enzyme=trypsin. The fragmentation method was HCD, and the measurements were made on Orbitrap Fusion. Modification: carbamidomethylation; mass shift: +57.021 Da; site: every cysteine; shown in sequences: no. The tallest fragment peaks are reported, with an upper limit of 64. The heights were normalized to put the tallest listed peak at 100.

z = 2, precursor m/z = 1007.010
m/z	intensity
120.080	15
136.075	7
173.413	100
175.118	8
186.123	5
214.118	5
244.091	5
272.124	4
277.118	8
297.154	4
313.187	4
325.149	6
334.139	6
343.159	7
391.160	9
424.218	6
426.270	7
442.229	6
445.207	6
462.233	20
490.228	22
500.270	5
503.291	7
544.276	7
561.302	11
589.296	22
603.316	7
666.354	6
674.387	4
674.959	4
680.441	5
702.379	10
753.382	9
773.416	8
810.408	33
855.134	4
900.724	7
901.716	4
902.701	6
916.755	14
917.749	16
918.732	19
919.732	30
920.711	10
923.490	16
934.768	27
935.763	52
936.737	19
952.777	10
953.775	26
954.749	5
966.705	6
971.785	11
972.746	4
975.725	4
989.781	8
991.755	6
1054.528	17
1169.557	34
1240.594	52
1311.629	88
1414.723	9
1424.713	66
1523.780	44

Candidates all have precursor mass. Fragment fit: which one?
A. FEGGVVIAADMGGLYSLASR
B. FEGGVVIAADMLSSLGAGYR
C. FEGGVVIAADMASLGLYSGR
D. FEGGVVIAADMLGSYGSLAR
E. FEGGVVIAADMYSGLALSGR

D

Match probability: 99%
Peak identities: imm. F 120.08 | imm. Y 136.08 | y1+ 175.12 | internal GGV 214.12 | internal EGG 244.09 | b2+ 277.12 | internal GGVV 313.19 | b3+ 334.14 | internal EGGV 343.16 | b4+ 391.16 | a5+ 462.23 | b5+ 490.23 | y5+ 503.29 | a6+ 561.30 | b6+ 589.30 | y6+ 666.35 | a7+ 674.39 | b7+ 702.38 | y7+ 753.38 | b8+ 773.42 | y8+ 810.41 | y9+ 923.49 | y10+ 1054.53 | y11+ 1169.56 | y12+ 1240.59 | y13+ 1311.63 | y14+ 1424.71 | y15+ 1523.78